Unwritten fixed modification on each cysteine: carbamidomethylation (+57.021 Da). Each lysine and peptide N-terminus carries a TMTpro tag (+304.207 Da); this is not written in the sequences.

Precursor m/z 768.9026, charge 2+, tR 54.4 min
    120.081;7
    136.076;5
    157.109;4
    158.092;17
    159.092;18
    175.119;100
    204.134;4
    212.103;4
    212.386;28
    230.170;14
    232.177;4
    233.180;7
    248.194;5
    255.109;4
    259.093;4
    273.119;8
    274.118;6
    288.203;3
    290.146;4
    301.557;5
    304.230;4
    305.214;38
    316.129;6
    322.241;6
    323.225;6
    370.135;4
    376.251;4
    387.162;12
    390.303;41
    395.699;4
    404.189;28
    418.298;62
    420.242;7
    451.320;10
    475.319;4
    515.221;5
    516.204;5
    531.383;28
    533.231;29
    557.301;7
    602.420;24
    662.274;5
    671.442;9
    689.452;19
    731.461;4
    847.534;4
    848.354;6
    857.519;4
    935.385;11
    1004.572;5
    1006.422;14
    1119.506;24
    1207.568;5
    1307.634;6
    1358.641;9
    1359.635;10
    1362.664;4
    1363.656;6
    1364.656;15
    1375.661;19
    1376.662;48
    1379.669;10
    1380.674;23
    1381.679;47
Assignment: ILASWEENDR (near certain)
Modified residues: only the fixed ones; Error: +0.1 ppm; Intensity explained: 60%; Backbone bonds with an ion: 9 of 9; Source protein: Protein phosphatase 6, regulatory subunit 1 (Ppp6r1, A0ABK0LTU6); Residues: 470-479; Neutral mass: 1535.791 Da
Interpreted peaks:
mz,ion
175.119,y1
418.298,b1
390.303,a1
305.214,cleaved tag
533.231,y4
404.189,y3
531.383,b2
602.420,b3
1119.506,y9
689.452,b4
159.092,immonium W
158.092,y1-NH3
1006.422,y8
387.162,y3-NH3
935.385,y7
671.442,b4-H2O
273.119,y2-NH3
316.129,internal WE
274.118,internal SW
848.354,y6
662.274,y5
515.221,y4-H2O
1004.572,b6
516.204,y4-NH3
290.146,y2
857.519,b5-H2O
259.093,internal EE
157.109,y1-H2O

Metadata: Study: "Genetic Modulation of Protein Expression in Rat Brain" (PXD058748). The sample under study is from Rattus norvegicus. Conditions of this sample: material: whole brain. Digestion of the proteins employed trypsin. Instrument = Orbitrap Fusion; fragmentation = HCD.